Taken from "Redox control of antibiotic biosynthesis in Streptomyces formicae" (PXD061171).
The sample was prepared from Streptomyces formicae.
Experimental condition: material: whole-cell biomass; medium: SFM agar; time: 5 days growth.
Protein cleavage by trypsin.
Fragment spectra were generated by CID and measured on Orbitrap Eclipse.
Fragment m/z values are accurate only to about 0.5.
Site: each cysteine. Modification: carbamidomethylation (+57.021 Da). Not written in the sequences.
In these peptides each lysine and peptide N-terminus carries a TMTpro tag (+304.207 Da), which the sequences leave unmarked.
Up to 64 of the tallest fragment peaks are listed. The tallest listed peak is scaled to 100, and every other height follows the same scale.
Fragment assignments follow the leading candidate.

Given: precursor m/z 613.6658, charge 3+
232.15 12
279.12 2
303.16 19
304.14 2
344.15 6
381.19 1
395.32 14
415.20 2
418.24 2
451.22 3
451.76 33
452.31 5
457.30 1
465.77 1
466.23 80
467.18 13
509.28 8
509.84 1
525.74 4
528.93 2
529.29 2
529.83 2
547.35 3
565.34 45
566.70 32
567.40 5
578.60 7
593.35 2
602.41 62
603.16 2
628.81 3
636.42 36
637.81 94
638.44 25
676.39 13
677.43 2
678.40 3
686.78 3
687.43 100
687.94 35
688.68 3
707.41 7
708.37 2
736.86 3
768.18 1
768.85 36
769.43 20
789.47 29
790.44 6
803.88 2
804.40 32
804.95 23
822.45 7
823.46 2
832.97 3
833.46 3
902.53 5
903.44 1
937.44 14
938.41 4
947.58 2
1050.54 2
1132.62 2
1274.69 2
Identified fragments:
ion	m/z
y2 +GR	232.15
y3 +A	303.16
y4 +Y	466.23
y5 +V	565.34
y6 +A	636.42
y7 +A	707.41
y8 +D	822.45
y9 +D	937.44
y10 +L	1050.54
y10^2	525.74
b3 +IEE	676.39
b4 +I	789.47
b4^2	395.32
b5 +L	902.53
b5^2	451.76
b6^2 +D	509.28
b7 +D	1132.62
b7^2	566.70
b8^2 +A	602.41
b9 +A	1274.69
b9^2	637.81
b10^2 +V	687.43
b11^2 +Y	768.85
b12^2 +A	804.40
b13^2 +G	832.97
b2-H2O	529.29
b8-H2O^2	593.35
b9-H2O^2	628.81
b10-H2O^2	678.40
y4 M+1	467.18
b3 M+1	677.43
y7 M+1	708.37
b4 M+1	790.44
y8 M+1	823.46
b5 M+1	903.44
y9 M+1	938.41
Match: IEEILDDAAVYAGR
Match probability: 99%
Molecular formula: C75[13C]7H132N18[15N]2O27 | Monoisotopic mass: 1837.9746 Da | Mass error: +0.5 ppm | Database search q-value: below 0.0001 | Residues the ladder does not order: I1-E3